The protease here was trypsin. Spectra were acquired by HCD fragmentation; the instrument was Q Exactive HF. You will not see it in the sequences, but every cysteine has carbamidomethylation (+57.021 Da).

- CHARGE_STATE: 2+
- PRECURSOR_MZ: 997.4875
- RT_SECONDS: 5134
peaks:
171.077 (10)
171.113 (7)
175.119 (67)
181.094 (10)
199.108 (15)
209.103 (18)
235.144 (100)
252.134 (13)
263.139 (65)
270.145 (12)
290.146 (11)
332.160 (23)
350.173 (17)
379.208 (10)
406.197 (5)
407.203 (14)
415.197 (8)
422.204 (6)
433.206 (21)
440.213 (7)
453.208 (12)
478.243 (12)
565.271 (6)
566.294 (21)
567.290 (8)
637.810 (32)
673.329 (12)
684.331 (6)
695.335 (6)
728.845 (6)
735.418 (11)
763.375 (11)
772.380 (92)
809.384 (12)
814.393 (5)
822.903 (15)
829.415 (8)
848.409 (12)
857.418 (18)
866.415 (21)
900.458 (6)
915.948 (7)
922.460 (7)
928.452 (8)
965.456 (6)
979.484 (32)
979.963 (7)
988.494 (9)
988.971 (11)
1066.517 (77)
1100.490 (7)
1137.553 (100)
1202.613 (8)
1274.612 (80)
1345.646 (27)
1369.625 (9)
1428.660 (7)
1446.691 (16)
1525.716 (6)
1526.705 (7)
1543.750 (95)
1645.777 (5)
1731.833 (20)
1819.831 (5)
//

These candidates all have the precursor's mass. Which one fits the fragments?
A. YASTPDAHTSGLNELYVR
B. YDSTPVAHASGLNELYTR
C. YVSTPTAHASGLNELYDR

Choice C (YVSTPTAHASGLNELYDR).

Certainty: 0.99
Peak annotations: [(175.119, "y1"), (290.146, "y2"), (453.208, "y3"), (566.294, "y4"), (695.335, "y5"), (809.384, "y6"), (922.460, "y7"), (979.484, "y8"), (1066.517, "y9"), (1137.553, "y10"), (1274.612, "y11"), (637.810, "y11²⁺"), (1345.646, "y12"), (673.329, "y12²⁺"), (1446.691, "y13"), (1543.750, "y14"), (772.380, "y14²⁺"), (822.903, "y15²⁺"), (1731.833, "y16"), (866.415, "y16²⁺"), (915.948, "y17²⁺"), (263.139, "b2"), (350.173, "b3"), (857.418, "b8"), (928.452, "b9"), (1819.831, "b17"), (763.375, "y14-H2O²⁺"), (814.393, "y15-NH3²⁺"), (332.160, "b3-H2O"), (433.206, "b4-H2O"), (235.144, "a2"), (829.415, "a8"), (900.458, "a9"), (988.971, "precursor-NH3²⁺"), (171.113, "internal GL"), (199.108, "internal TP"), (209.103, "internal AH"), (252.134, "internal PTA-H2O"), (270.145, "internal PTA"), (406.197, "internal ELY"), (407.203, "internal PTAH"), (478.243, "internal PTAHA"), (565.271, "internal PTAHAS")]